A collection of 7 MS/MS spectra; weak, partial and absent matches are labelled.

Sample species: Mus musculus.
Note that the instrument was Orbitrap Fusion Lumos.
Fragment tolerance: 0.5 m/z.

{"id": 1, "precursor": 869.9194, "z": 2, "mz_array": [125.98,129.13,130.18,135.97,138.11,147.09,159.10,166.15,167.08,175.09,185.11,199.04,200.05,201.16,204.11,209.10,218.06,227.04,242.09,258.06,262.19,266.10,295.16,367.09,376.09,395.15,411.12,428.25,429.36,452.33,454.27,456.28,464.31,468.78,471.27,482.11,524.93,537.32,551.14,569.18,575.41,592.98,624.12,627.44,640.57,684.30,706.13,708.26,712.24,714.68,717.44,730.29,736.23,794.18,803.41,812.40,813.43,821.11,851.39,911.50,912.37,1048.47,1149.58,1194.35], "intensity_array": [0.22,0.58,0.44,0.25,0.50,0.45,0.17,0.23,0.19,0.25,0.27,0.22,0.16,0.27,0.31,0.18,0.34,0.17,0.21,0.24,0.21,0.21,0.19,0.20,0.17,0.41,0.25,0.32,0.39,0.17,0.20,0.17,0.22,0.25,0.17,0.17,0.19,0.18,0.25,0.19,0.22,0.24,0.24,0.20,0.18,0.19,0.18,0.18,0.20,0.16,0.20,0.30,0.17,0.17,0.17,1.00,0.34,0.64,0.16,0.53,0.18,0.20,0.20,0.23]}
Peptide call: (-17.03)-QSLT(+79.97)PTHVTAAHAVSR - probable, 95%
PTMs: cyclisation to pyroglutamate on the N-terminus and phosphorylation on T4
Molecular formula: C71H116N23O26P
Calculated mass: 1737.8199 Da
Peak labels: 812.40 = y8, 821.11 = p-H3PO4^2, 911.50 = y9, 395.15 = b4-H3PO4, 813.43 = y8 isotope, 730.29 = b7-H3PO4, 175.09 = y1, 624.12 = y12^2, 575.41 = y11^2, 199.04 = b2, 262.19 = y2, 1048.47 = y10, 1149.58 = y11, 524.93 = y10^2, 569.18 = y5, 295.16 = b3-NH3, 912.37 = y9 isotope, 456.28 = y9^2

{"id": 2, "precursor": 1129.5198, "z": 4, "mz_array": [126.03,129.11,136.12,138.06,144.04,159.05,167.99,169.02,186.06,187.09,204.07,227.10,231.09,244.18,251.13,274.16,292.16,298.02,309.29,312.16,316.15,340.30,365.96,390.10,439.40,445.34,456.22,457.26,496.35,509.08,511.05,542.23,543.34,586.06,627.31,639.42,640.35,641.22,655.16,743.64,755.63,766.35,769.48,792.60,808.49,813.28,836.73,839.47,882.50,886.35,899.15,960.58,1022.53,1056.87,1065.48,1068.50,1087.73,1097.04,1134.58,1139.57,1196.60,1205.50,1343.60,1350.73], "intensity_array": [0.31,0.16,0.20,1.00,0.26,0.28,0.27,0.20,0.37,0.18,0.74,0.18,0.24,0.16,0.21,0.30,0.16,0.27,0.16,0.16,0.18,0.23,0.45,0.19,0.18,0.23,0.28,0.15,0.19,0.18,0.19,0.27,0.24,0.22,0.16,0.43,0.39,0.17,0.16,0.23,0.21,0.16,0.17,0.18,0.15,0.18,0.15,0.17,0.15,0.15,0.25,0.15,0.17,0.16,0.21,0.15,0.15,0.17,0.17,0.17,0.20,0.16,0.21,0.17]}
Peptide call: not identified

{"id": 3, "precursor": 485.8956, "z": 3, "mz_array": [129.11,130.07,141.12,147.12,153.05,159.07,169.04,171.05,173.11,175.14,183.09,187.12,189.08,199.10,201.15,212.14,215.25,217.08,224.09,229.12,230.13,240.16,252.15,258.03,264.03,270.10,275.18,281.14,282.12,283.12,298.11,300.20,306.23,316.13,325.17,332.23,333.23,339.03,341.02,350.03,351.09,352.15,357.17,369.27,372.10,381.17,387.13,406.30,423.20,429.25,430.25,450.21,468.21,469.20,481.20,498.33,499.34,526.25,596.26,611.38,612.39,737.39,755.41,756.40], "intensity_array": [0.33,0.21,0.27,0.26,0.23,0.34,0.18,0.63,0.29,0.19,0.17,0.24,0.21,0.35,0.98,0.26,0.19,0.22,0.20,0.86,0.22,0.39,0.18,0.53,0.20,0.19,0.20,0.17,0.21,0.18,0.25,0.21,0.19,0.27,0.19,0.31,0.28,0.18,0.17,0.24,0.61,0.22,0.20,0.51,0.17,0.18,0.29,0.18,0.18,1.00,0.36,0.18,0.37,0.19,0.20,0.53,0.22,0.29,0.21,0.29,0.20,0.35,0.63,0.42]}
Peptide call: VESTSVGSIS(+79.97)PGGAK - probable, 95%
PTMs: phosphorylation on S10
Molecular formula: C57H99N16O26P
Calculated mass: 1454.6654 Da
Peak labels: 429.25 = y5, 201.15 = a2, 229.12 = b2, 498.33 = y6-H3PO4, 430.25 = y5 isotope, 129.11 = y1-H2O, 332.23 = y4, 316.13 = b3, 147.12 = y1, 298.11 = b3-H2O, 499.34 = y6-H3PO4 isotope, 596.26 = y6, 275.18 = y3

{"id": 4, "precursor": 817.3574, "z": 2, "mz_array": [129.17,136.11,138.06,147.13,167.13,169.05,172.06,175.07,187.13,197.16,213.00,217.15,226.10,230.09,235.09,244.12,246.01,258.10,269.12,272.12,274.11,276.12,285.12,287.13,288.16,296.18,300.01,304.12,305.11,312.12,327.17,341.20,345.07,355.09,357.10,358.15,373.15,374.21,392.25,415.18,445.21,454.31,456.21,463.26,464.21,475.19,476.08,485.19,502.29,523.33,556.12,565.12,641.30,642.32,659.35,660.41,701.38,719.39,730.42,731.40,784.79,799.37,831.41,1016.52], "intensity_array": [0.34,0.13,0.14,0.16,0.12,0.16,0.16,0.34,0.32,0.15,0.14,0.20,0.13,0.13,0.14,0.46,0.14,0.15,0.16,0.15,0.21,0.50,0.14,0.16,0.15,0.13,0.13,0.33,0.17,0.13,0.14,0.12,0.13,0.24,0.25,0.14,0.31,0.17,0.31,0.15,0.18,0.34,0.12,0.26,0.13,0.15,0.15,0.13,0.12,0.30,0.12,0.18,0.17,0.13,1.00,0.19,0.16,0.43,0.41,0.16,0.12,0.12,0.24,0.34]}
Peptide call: SSFS(+79.97)EGQTAPVASGTK - favoured, 75%; or SS(+79.97)FSEGQTAPVASGTK - outside chance, 15%; or S(+79.97)SFSEGQTAPVASGTK - outside chance, 10%
Peak labels (top candidate): 659.35 = y7, 730.42 = y8, 175.07 = b2, 129.17 = y1-H2O, 1016.52 = y11, 304.12 = b3-H2O, 392.25 = y4, 463.26 = y5, 831.41 = y9, 660.41 = y7 isotope, 445.21 = y5-H2O, 147.13 = y1 or a2, 287.13 = y3-H2O, 731.40 = y8 isotope

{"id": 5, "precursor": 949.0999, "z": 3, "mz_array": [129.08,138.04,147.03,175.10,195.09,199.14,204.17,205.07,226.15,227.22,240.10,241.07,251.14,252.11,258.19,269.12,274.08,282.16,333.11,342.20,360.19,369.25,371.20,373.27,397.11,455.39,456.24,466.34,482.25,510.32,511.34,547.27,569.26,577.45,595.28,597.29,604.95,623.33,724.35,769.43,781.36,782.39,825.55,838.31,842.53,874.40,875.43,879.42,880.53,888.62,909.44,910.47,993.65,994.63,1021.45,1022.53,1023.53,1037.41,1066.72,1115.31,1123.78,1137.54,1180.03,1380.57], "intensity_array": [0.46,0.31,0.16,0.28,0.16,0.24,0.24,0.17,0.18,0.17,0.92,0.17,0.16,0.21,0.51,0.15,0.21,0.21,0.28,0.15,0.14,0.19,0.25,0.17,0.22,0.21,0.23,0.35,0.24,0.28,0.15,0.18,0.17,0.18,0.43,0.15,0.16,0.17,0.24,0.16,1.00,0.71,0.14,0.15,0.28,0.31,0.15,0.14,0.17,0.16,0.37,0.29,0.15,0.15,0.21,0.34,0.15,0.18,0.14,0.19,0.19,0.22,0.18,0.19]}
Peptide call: GSIILDSGHLSTAS(+79.97)SSDDLKGEEGSFR - outside chance, 25%; or GSIILDSGHLSTASS(+79.97)SDDLKGEEGSFR - outside chance, 25%; or GSIILDSGHLSTASSS(+79.97)DDLKGEEGSFR - outside chance, 20%; or GSIILDSGHLS(+79.97)TASSSDDLKGEEGSFR - outside chance, 15%
Peak labels (top candidate): 781.36 = y7, 240.10 = b3-H2O, 258.19 = b3, 595.28 = y5, 909.44 = y8, 466.34 = y4, 1022.53 = y9, 874.40 = y16-H2O^2, 175.10 = y1, 371.20 = b4, 724.35 = y6, 1137.54 = y10, 455.39 = y8^2, 880.53 = b9, 569.26 = y10^2, 1023.53 = y9 isotope, 993.65 = b10

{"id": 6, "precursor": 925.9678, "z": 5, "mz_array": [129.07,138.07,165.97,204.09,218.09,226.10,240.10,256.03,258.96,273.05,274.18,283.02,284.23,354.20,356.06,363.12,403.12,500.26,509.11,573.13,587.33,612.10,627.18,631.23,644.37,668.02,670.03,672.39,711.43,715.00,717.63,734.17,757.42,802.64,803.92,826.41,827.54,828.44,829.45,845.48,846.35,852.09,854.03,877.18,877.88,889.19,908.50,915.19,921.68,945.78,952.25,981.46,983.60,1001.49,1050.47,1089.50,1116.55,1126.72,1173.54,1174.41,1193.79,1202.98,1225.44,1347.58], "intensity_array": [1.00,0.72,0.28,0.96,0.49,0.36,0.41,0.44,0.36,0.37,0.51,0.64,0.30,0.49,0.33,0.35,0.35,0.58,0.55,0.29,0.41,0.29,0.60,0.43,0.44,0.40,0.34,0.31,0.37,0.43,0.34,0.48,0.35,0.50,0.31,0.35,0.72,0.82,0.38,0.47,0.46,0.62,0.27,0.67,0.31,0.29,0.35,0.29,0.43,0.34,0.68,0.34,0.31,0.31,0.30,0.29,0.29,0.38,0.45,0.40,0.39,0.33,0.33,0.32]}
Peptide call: none found

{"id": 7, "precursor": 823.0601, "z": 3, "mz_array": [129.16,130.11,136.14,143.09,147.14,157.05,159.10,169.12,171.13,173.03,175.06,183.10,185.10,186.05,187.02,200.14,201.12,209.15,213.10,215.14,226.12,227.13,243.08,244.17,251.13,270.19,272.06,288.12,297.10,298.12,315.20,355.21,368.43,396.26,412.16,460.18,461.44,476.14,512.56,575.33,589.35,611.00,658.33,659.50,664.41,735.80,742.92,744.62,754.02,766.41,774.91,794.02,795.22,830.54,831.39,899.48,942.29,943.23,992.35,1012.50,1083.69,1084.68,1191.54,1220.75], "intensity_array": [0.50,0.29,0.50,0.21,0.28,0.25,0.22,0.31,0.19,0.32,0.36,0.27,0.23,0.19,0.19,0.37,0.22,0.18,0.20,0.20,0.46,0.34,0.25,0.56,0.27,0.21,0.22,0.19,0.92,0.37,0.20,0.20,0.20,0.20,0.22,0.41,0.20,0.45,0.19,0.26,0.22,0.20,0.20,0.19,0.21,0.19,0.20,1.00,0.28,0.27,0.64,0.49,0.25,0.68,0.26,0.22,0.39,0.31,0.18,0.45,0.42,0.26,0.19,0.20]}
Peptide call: GDAQDPAQVPGLHALS(+79.97)PASDATLR - probable, 90%; or GDAQDPAQVPGLHALSPAS(+79.97)DATLR - outside chance, 5%
PTMs: phosphorylation on S16
Molecular formula: C101H164N31O39P
Calculated mass: 2466.1540 Da
Peak labels (top candidate): 744.62 = y15-H3PO4^2 or y14^2, 830.54 = y8, 244.17 = b3, 226.12 = b3-H2O, 1012.50 = y10-H3PO4, 1083.69 = y11-H3PO4, 460.18 = y4, 942.29 = y18^2 or y19-H3PO4^2, 175.06 = y1, 173.03 = b2, 575.33 = y5, 1084.68 = y11-H3PO4 isotope, 831.39 = y8 isotope, 157.05 = y1-H2O, 899.48 = y9-H3PO4, 270.19 = y2-H2O, 611.00 = y12-H3PO4^2, 735.80 = b15^2 or y14-H2O^2, 288.12 = y2